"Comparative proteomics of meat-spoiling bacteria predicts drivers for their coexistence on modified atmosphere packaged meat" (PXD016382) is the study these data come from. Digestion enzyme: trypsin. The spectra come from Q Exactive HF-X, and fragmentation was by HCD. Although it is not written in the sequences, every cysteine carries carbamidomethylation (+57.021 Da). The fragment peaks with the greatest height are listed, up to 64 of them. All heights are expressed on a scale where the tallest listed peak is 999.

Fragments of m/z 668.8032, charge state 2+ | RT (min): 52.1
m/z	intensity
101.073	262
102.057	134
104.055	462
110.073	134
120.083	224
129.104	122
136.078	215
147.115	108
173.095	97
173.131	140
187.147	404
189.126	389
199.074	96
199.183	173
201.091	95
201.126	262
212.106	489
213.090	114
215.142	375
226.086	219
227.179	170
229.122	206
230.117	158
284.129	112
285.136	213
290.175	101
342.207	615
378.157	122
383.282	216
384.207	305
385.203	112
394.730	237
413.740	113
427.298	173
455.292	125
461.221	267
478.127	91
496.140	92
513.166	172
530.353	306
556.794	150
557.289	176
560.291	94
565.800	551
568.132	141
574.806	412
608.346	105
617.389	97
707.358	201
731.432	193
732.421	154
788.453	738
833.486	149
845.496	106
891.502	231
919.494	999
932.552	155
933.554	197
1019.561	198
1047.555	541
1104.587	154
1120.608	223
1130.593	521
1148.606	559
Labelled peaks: y_4 = 461.221, y_5 = 560.291, y_6 = 707.358, b_2-H2O = 226.086, b_5-H2O = 513.166, a_1 = 102.057, Imm-H = 110.073, Imm-F = 120.083
Best match: ENGDDVFVHFSA [0.70]
Precursor neutral mass: 1335.592 Da